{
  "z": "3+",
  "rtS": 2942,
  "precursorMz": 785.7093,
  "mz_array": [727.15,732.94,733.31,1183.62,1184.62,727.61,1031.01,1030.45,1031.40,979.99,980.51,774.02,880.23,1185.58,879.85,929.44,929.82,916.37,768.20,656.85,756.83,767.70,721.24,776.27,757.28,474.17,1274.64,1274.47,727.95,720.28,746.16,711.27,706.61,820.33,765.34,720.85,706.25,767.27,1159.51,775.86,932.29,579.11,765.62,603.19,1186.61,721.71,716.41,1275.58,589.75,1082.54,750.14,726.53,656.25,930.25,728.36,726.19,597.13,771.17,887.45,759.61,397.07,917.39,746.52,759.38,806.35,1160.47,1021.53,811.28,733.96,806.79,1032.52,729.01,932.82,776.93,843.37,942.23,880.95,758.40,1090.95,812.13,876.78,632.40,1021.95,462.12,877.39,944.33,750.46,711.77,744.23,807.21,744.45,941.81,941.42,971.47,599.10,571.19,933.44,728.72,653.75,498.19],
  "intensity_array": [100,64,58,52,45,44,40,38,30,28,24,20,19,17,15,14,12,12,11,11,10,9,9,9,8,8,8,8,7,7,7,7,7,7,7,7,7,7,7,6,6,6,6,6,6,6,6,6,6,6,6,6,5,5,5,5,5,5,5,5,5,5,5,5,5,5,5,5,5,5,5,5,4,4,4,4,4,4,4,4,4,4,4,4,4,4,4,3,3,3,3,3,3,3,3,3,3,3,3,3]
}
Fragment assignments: 474.17 y4; 603.19 y5; 716.41 y6; 916.37 y8; 1159.51 y10; 1274.64 y11; 756.83 y13²⁺; 880.23 y15²⁺; 929.44 y16²⁺; 979.99 y17²⁺; 1030.45 y18²⁺; 732.94 y19³⁺; 397.07 b4; 498.19 b5; 597.13 b6; 744.23 b7; 843.37 b8; 944.33 b9; 727.61 b20³⁺; 776.27 b14-NH3²⁺ or b14-H2O²⁺; 917.39 y8 isotope; 1160.47 y10 isotope; 1275.58 y11 isotope
First choice: TGHTTVFVTHDQDEALELADR
Confidence: 99%
PTMs: none
Chemical formula: C100H155N29O37
Calculated monoisotopic mass: 2354.1139 Da
Precursor mass error: -3.3 ppm
Matched intensity: 29%
Cleavages seen: 15 of 20
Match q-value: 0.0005
Precursor neutral mass: 2354.106 Da
Residues whose order the peaks leave open: T1-G2, Q12-D13, E14-A15, L18-D20

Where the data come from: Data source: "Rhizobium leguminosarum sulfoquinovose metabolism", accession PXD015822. The origin of the sample is Rhizobium cf. leguminosarum. Conditions of this sample: material: whole cell lysate; treatment: sulfoquinovose. The proteins had been digested by trypsin. Spectra from LTQ Orbitrap Elite, fragmentation method CID. Fragments were measured at unit resolution, so match them within 0.5 m/z.